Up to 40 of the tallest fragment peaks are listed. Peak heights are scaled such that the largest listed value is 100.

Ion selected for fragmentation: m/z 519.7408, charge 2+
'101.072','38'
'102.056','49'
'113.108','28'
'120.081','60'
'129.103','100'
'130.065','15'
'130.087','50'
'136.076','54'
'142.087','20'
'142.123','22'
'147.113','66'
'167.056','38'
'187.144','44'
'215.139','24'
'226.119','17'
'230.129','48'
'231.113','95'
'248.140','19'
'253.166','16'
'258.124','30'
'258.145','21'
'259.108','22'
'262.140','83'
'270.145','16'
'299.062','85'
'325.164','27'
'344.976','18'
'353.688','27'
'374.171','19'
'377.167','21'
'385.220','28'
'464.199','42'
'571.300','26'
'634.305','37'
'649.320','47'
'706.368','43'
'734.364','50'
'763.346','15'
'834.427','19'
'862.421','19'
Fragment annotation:
ion	m/z
y1 +K	147.113
y2 +D	262.140
y3 +D	377.167
y4 +S	464.199
y6 +GL	634.305
y7 +E	763.346
y1-H2O	129.103
y1-NH3	130.087
b2-H2O	258.124
b2-NH3	259.108
a1	101.072
a2	248.140
internal GLS	258.145
Imm-E	102.056
Imm-F	120.081
Peptide call: QFEGLSDDK
Confidence: 99%
Modifications: none
Molecular formula: C44H67N11O18
Monoisotopic mass: 1037.4666 Da
Backbone bonds with an ion: 6 of 8
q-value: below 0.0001
Protein: Erlin-2 (Erlin2, Q8BFZ9)
Protein positions: 315-323
Taxon: Mus musculus
Measured neutral mass: 1037.467 Da
Residues the ladder does not order: Q1-F2, G4-L5

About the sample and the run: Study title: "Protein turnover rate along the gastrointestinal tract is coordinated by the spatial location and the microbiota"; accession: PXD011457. Material from Mus musculus was analysed. Experimental condition: fraction: SAX fraction pH 3. Peptides were generated by digestion with trypsin. Fragmentation used: HCD.